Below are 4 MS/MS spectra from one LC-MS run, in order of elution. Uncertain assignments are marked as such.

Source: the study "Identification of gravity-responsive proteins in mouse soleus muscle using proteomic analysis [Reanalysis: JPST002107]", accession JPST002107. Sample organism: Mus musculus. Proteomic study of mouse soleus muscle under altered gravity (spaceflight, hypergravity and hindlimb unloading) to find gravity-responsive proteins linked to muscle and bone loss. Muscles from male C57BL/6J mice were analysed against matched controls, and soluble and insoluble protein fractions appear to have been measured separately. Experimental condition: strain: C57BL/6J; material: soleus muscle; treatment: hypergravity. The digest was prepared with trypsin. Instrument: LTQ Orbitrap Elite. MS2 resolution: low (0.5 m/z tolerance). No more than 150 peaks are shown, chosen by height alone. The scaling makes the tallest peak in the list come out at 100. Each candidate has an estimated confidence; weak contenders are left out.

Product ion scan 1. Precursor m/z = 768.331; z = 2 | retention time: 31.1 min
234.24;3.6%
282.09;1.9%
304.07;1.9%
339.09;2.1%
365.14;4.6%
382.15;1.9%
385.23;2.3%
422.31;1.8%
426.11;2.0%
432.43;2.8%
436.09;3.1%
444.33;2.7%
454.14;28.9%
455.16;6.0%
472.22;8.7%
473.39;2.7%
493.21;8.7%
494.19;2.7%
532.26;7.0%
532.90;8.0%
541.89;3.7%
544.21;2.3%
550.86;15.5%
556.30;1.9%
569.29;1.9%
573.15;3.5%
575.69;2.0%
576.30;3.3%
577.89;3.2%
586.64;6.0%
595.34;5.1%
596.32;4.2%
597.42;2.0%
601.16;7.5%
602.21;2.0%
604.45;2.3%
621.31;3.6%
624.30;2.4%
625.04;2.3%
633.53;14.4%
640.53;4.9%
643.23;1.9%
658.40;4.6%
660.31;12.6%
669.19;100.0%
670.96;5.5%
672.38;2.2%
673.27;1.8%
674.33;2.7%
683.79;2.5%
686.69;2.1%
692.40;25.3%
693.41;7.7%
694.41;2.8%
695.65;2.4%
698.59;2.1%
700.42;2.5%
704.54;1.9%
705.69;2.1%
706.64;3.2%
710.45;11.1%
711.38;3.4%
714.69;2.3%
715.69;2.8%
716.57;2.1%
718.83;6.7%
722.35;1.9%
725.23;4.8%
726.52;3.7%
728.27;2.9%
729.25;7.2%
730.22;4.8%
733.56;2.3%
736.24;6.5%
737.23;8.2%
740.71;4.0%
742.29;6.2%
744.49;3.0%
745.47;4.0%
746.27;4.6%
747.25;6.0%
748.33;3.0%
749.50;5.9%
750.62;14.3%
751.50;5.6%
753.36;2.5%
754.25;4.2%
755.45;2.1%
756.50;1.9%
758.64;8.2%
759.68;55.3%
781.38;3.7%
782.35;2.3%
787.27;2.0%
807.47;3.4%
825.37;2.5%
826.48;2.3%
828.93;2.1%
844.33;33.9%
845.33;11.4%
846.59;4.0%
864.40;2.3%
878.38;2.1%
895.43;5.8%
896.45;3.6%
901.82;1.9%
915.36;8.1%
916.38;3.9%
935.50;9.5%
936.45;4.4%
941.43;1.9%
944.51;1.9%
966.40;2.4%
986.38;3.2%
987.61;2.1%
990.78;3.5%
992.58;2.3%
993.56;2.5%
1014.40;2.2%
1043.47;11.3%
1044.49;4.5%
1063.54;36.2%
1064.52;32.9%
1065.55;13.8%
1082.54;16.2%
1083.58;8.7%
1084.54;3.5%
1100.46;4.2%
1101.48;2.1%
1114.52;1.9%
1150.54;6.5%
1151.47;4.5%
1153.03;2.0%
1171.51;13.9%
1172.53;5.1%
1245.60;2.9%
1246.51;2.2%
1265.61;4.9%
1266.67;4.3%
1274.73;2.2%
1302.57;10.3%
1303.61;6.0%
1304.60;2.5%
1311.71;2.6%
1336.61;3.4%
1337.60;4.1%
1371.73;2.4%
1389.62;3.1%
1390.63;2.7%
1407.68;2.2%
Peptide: [Carbamidomethyl]-HSGDFGADAQGAMSK, probability 0.45; alternatively HSGD[Carbamidomethyl]FGADAQGAMSK, probability 0.20; alternatively H[Carbamidomethyl]SGDFGADAQGAMSK, probability 0.05
Measured neutral mass: 1534.647 Da
Ion assignments, assuming the first: y2 (234.24) | y3 (365.14) | y5 (493.21) | y6 (621.31) | y7 (692.40) | y8 (807.47) | y9 (878.38) | y10 (935.50) | y11 (1082.54) | b3 (339.09) | b4 (454.14) | b7 (729.25) | b8 (844.33) | b9 (915.36) | b10 (1043.47) | b11 (1100.46) | b11^2 (550.86) | b12 (1171.51) | b13 (1302.57) | b14 (1389.62) | y7-18 (674.33) | y11-18^2 (532.90) | prec-18^2 (759.68) | b4 iso1 (455.16) | y5 iso1 (494.19) | y7 iso1 (693.41) | b8 iso1 (845.33) | b9 iso1 (916.38) | y10 iso1 (936.45) | b10 iso1 (1044.49) | y11 iso1 (1083.58) | b11 iso1 (1101.48) | b12 iso1 (1172.53) | b13 iso1 (1303.61) | b14 iso1 (1390.63)

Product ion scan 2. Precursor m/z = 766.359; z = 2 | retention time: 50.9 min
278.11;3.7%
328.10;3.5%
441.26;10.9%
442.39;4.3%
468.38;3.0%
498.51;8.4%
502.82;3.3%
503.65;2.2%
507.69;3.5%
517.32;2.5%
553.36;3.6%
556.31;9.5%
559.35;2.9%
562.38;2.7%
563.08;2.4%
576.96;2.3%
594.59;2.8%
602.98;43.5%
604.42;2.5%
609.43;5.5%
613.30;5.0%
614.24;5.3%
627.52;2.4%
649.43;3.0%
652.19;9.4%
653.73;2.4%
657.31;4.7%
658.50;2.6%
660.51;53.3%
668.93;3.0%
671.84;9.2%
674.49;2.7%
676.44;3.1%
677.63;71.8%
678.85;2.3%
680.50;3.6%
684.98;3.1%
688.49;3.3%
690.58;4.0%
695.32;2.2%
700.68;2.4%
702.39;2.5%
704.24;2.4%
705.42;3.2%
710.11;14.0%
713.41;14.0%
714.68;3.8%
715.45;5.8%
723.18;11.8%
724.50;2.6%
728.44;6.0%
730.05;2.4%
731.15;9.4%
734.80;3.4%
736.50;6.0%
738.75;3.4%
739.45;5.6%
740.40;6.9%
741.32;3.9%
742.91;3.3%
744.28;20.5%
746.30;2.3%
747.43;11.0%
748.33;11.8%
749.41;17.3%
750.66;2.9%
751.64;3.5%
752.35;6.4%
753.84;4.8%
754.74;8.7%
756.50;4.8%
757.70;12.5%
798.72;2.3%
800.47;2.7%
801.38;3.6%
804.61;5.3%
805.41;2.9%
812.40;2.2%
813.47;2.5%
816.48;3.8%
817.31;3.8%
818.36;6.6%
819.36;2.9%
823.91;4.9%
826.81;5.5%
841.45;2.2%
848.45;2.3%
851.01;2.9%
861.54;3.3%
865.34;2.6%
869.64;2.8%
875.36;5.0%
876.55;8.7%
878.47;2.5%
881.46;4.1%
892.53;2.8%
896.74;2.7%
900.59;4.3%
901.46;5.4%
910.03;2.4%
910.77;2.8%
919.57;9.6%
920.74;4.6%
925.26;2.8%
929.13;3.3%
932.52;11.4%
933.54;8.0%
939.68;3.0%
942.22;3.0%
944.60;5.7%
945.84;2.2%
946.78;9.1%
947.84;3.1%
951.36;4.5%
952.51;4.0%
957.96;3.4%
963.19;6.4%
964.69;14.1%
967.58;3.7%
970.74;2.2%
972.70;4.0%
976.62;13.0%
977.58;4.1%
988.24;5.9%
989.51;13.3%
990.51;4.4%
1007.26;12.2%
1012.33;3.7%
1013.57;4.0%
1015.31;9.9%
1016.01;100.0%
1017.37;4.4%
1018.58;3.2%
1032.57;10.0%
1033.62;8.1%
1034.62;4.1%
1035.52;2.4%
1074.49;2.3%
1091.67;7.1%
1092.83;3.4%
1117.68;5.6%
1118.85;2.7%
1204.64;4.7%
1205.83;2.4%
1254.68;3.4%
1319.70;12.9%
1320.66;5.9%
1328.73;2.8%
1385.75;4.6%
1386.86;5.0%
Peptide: LVDSKNFDD[Carbamidomethyl]YMK, probability 0.45; alternatively LVDSKNFD[Carbamidomethyl]DYMK, probability 0.20
Measured neutral mass: 1530.703 Da
Ion assignments, assuming the first: y3 (441.26) | y4 (613.30) | y5 (728.44) | y6 (875.36) | y7 (989.51) | y8 (1117.68) | y9 (1204.64) | y9^2 (602.98) | y10 (1319.70) | y10^2 (660.51) | y11^2 (710.11) | b7 (804.61) | b8 (919.57) | b9 (1091.67) | b10 (1254.68) | b11 (1385.75) | prec-18^2 (757.70) | y3 iso1 (442.39) | b7 iso1 (805.41) | b8 iso1 (920.74) | y7 iso1 (990.51) | b9 iso1 (1092.83) | y8 iso1 (1118.85) | y9 iso1 (1205.83) | y10 iso1 (1320.66)

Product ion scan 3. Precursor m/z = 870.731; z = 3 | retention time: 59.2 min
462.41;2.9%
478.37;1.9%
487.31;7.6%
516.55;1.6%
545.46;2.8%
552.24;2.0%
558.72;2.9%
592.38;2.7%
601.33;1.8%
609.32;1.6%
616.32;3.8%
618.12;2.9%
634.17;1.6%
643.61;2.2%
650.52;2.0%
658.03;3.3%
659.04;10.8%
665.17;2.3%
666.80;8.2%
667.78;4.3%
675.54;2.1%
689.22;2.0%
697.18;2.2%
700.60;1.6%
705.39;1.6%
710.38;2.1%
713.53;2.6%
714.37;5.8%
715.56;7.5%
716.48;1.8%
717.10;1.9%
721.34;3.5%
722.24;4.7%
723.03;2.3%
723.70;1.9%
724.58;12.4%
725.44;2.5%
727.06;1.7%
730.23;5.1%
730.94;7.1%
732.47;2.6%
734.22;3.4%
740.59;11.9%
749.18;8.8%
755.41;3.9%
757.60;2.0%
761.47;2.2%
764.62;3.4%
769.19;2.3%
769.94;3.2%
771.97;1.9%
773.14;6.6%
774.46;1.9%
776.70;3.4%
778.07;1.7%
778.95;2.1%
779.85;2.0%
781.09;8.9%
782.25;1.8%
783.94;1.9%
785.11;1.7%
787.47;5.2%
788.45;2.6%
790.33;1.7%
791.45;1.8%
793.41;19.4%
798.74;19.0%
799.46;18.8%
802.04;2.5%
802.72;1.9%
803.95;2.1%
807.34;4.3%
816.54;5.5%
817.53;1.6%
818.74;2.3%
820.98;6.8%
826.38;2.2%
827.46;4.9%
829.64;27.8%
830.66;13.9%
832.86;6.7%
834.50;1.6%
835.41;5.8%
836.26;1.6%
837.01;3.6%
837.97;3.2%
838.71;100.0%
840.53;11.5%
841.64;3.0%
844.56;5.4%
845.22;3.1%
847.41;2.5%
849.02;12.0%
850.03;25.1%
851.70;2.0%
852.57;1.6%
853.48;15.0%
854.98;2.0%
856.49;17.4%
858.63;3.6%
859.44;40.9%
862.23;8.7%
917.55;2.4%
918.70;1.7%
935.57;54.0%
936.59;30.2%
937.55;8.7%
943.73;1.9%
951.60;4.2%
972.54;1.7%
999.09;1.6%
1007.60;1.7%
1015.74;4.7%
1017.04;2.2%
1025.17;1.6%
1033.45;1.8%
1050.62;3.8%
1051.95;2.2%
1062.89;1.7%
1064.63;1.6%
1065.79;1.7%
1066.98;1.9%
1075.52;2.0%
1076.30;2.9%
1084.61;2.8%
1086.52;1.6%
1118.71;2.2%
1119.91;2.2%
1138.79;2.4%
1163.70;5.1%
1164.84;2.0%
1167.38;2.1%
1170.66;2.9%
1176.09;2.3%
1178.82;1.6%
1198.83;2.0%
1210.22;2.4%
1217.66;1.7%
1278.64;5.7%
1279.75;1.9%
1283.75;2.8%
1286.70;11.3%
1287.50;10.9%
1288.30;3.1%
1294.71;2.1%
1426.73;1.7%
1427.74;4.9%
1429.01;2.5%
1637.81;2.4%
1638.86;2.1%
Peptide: unknown
Measured neutral mass: 2609.171 Da

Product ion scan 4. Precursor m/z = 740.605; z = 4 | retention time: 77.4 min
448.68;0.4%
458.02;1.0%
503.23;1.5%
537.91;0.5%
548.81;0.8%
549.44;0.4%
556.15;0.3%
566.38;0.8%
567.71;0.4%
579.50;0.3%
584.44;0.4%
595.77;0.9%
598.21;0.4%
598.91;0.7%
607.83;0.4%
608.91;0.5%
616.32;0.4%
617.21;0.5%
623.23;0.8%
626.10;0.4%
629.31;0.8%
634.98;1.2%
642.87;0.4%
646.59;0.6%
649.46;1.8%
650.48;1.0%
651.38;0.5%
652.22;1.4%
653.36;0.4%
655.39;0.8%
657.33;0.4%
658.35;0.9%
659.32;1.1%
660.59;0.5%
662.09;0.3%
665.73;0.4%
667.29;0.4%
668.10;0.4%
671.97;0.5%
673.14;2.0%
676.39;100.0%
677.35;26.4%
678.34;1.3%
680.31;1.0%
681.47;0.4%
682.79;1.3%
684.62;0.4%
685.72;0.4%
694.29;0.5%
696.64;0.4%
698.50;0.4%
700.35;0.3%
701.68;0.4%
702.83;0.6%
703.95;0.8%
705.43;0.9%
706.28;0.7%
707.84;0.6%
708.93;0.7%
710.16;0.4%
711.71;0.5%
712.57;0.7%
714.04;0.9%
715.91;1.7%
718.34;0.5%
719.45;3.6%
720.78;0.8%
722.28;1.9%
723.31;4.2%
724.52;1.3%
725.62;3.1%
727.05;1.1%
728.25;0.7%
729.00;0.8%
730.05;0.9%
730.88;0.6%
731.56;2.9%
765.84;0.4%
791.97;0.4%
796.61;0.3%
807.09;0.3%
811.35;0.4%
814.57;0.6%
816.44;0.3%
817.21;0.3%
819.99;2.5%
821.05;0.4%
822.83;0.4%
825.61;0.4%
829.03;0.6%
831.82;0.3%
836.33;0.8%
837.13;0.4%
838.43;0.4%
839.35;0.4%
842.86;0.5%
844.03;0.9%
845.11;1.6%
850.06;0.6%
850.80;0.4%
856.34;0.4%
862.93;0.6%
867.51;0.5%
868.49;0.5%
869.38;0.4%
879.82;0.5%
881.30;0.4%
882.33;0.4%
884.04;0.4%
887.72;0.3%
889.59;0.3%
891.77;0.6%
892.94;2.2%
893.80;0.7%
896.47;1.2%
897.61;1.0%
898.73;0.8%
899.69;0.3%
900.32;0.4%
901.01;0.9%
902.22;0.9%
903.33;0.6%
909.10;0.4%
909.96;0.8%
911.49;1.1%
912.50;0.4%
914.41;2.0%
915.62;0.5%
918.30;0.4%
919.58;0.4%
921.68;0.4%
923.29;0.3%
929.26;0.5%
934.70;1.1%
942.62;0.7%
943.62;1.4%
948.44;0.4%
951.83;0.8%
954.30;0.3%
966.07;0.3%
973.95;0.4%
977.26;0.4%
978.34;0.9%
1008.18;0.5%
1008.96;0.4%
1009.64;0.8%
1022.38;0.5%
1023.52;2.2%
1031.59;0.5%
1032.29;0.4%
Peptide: AGHPFMW[Dioxidation]NEHLGYVLTC[Carbamidomethyl]PSNLGTGLR, probability 0.20; alternatively AGHPFM[Dioxidation]WNEHLGYVLTC[Carbamidomethyl]PSNLGTGLR, probability 0.15
Measured neutral mass: 2958.391 Da
Ion assignments, assuming the first: b17^2 (1023.52) | b21^3 (819.99)